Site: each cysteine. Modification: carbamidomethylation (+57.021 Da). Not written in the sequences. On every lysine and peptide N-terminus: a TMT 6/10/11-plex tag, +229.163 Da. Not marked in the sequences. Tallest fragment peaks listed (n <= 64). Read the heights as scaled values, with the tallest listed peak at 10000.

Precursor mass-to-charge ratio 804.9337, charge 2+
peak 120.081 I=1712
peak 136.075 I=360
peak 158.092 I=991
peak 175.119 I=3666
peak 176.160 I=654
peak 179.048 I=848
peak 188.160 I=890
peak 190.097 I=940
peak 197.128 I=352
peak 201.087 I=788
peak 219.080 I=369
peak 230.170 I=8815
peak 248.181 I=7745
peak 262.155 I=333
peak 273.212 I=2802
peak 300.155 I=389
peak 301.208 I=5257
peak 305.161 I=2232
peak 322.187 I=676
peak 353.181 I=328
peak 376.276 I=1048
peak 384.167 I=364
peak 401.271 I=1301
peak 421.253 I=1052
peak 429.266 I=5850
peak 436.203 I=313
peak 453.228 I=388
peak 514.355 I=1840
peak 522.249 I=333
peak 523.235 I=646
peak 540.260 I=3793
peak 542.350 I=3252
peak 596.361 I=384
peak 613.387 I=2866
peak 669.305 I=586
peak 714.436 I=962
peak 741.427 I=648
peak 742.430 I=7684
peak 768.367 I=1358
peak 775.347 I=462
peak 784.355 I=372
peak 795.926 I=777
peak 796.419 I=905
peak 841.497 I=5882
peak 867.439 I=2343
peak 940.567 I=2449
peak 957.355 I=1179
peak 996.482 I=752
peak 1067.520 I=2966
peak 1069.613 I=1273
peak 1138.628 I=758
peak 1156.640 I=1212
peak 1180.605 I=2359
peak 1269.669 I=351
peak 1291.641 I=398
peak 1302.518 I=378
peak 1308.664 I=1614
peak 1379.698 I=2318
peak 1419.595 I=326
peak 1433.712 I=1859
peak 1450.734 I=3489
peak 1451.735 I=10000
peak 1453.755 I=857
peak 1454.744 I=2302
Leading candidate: AQLAEVVESMFR (99%)
Mods: only the fixed ones
Molecular formula: C68[13C]4H118N17[15N]O21S
Calculated monoisotopic mass: 1607.8544 Da
Precursor error: -1.0 ppm
Cleavages seen: 11 of 11
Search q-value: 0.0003
Neutral mass: 1607.853 Da
Residues whose order the peaks leave open: none
Assigned peaks:
- 175.119: y1 +R
- 322.187: y2 +F
- 453.228: y3 +M
- 540.260: y4 +S
- 669.305: y5 +E
- 768.367: y6 +V
- 867.439: y7 +V
- 996.482: y8 +E
- 1067.520: y9 +A
- 1180.605: y10 +L
- 1308.664: y11 +Q
- 301.208: b1 +A
- 429.266: b2 +Q
- 542.350: b3 +L
- 613.387: b4 +A
- 742.430: b5 +E
- 841.497: b6 +V
- 940.567: b7 +V
- 1069.613: b8 +E
- 1156.640: b9 +S
- 158.092: y1-NH3
- 305.161: y2-NH3
- 436.203: y3-NH3
- 522.249: y4-H2O
- 523.235: y4-NH3
- 1291.641: y11-NH3
- 596.361: b4-NH3
- 1138.628: b9-H2O
- 1269.669: b10-H2O
- 273.212: a1
- 401.271: a2
- 514.355: a3
- 714.436: a5
- 795.926: prec-H2O(2+)
- 796.419: prec-NH3(2+)
- 201.087: internal-AE
- 219.080: internal-SM
- 300.155: internal-AEV
- 120.081: immonium F
- 230.170: cleaved tag

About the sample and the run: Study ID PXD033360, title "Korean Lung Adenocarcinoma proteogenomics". The sample derives from Homo sapiens. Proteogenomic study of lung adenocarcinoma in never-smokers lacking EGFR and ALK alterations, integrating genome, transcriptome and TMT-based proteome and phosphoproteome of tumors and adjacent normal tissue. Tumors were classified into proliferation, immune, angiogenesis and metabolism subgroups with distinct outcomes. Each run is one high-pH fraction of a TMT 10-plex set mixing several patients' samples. The sample: material: lung tissue; clinical group: never-smoker lung adenocarcinoma without EGFR or ALK alteration; extract: tryptic peptides, high-pH reversed-phase fraction, global proteome; fraction: 22. Proteolytic enzyme: trypsin. For these measurements the instrument was Q Exactive and fragmentation was done by HCD.